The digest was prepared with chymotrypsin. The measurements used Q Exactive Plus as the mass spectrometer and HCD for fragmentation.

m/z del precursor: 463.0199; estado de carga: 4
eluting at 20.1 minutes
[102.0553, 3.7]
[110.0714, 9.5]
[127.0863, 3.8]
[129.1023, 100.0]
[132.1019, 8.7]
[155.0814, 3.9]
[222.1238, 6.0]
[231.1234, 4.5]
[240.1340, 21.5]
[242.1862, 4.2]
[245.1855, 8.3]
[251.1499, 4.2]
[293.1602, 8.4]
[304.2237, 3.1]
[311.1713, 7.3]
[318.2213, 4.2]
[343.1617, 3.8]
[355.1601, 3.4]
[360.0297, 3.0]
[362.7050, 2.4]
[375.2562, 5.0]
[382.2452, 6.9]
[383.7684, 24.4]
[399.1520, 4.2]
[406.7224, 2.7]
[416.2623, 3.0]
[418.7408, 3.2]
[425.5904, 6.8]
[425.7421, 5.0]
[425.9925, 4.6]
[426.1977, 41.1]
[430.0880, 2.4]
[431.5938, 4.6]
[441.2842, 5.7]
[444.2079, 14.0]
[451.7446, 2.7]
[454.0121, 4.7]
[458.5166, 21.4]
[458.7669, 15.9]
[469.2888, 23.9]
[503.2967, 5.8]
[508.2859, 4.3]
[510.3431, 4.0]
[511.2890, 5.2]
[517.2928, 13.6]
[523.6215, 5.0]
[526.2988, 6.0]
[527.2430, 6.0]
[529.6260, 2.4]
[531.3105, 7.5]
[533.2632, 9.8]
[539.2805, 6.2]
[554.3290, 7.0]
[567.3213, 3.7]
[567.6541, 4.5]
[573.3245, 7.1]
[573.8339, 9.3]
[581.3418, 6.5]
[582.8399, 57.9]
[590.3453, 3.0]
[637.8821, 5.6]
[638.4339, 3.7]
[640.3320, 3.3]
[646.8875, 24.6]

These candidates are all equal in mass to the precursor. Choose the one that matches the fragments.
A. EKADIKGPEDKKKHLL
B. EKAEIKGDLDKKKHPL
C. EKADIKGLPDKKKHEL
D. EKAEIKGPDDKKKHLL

The answer is A. Matched b and y ions by option: 15 for A, 3 for B, 10 for C and 9 for D.

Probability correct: 99%
Annotation: 582.8399 is y10^2; 426.1977 is b4-H2O; 646.8875 is y11^2; 383.7684 is y6^2; 469.2888 is y12^3; 240.1340 is b2-H2O; 458.5166 is precursor-H2O^4; 458.7669 is precursor-NH3^4; 444.2079 is b4; 533.2632 is b10-H2O^2; 110.0714 is Imm-H; 573.8339 is y10-H2O^2; 132.1019 is y1; 245.1855 is y2; 531.3105 is y14^3; 311.1713 is b3-H2O; 573.3245 is b15^3; 554.3290 is y9^2; 382.2452 is y3; 539.2805 is b5-H2O; 441.2842 is y7^2; 637.8821 is y11-H2O^2; 375.2562 is y6-NH3^2; 431.5938 is y11^3; 399.1520 is int. GPED; 251.1499 is int. HL; 242.1862 is int. IK; 510.3431 is y4; 155.0814 is int. GP; 127.0863 is int. GP-CO; 638.4339 is y5; 102.0553 is a1; 362.7050 is b7-H2O^2